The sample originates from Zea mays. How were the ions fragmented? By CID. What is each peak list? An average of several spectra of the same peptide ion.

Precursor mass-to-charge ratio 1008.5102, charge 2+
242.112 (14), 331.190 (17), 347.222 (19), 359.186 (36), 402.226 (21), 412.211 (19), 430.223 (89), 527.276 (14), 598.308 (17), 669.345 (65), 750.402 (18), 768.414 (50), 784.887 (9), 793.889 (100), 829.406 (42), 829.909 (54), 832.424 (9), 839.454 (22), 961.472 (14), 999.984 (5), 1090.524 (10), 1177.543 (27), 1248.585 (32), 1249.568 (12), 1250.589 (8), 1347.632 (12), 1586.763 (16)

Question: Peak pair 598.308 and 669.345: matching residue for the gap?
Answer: A gap of 71.037 fits alanine (A), residue mass 71.037.

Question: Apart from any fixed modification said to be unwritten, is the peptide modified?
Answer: Modifications to report: none.

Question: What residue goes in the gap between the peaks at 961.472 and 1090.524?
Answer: The gap amounts to 129.052; the matching residue is glutamate (E) at residue mass 129.043.

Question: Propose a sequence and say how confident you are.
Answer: {"STAVAPAAVASEEDEAAVTVK": "very high"}

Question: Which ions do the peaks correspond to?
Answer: y(16)^2+ = 793.889, b(5) = 430.223, b(8) = 669.345, y(17)^2+ iso1 = 829.909, b(9) = 768.414, y(17)^2+ = 829.406, b(4) = 359.186, y(12) = 1248.585, y(11) = 1177.543, b(10) = 839.454, a(5) = 402.226, b(5)-H2O = 412.211, y(3) = 347.222, b(9)-H2O = 750.402, a(4) = 331.190, b(7) = 598.308, y(16) = 1586.763, y(9) = 961.472, b(3)-H2O = 242.112, b(6) = 527.276, y(13) = 1347.632, y(12) iso1 = 1249.568, y(10) = 1090.524, y(8) = 832.424, y(16)-H2O^2+ = 784.887, y(12) iso2 = 1250.589, prec-NH3^2+ = 999.984

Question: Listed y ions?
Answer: y3, y8, y9, y10, y11, y12, y13, y16 and y17.

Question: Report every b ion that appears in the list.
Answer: b4, b5, b6, b7, b8, b9 and b10.

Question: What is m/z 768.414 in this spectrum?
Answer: The m/z 768.414 peak is b(9), meaning the first 9 residues (STAVAPAAV), charge 1+.